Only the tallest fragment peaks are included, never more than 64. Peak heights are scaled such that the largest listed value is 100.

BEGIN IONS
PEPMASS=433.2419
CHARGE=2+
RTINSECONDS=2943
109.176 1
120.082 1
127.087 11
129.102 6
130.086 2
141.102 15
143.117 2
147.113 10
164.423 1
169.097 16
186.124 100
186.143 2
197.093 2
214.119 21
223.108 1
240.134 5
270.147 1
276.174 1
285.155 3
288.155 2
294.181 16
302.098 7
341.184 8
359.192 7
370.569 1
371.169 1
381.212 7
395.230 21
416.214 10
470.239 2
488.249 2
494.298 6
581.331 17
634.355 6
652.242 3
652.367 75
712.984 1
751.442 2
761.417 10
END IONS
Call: NVASVTFK, probability 99%
Chemical formula: C39H64N10O12 | Monoisotopic mass: 864.4705 Da | Mass error: -1.5 ppm | Explained intensity: 73% | Bond coverage: 7 of 7 | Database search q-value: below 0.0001 | Protein's organism: Liquorilactobacillus hordei | Precursor neutral mass: 864.469 Da | Order not fixed by the main ion series: none
Matched peaks:
120.082	imm. F
129.102	y1-H2O
130.086	y1-NH3
147.113	y1
186.124	a2
197.093	b2-NH3
214.119	b2
270.147	internal SVT-H2O
285.155	b3
288.155	internal SVT
294.181	y2
359.192	internal ASVT
395.230	y3
494.298	y4
581.331	y5
634.355	y6-H2O
652.367	y6
751.442	y7

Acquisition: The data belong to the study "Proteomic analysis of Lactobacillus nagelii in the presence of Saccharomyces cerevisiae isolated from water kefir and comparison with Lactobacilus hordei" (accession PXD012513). Sample conditions: organism: Liquorilactobacillus hordei; strain: TMW 1.1822; material: whole culture cells; treatment: none (single culture); time: 10 hour; medium: water kefir medium. The digesting enzyme was trypsin. Acquired on Q Exactive HF with HCD.